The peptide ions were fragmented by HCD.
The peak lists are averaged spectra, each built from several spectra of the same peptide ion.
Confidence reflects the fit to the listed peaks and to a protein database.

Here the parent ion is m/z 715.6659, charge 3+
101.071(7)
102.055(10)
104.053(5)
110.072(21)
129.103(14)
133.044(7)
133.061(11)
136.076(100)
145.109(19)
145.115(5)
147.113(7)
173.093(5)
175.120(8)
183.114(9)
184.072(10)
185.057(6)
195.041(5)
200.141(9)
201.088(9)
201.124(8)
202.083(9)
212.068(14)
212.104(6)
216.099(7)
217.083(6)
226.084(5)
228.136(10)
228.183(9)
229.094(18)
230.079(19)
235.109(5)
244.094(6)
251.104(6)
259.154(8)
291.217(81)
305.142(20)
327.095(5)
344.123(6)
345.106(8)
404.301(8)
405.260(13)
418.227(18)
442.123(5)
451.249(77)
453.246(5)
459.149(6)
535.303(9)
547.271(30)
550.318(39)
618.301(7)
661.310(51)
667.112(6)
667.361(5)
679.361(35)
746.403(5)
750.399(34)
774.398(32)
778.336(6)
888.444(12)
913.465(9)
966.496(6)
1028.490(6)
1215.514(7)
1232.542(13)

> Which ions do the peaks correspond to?
136.08 immonium Y, 291.22 y1, 451.25 y2, 661.31 b4, 550.32 y3, 679.36 y4, 750.40 y5, 774.40 b5, 547.27 b3, 305.14 b1, 230.08 int(ND), 145.11 intact tag, 229.09 int(NN), 418.23 b2, 1232.54 b9, 888.44 b6, 228.14 int(NL), 102.06 immonium E, 913.47 y6, 201.09 int(AE), 200.14 int(NL-CO), 202.08 int(ND-CO), 345.11 int(NDD), 1215.51 b9-NH3, 133.04 immonium C(cam), 216.10 int(EN-CO), 1028.49 y7, 244.09 int(EN), 459.15 int(NNDD), 344.12 int(NND), 226.08 int(EN-H2O), 746.40 a5, 173.09 int(AE-CO), 235.11 int(YA)

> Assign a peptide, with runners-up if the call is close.
[+144.1021]-C[+57.0215]IENLNNDDYAEVC[+57.0215]K[+144.1021] (99%)

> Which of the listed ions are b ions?
b1, b2, b3, b4, b5, b6 and b9.

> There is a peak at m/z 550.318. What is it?
Ion: y3. m/z: 550.318. Corresponds to the last 3 residues (VCK), charge 1+.

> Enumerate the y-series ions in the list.
y1, y2, y3, y4, y5, y6 and y7.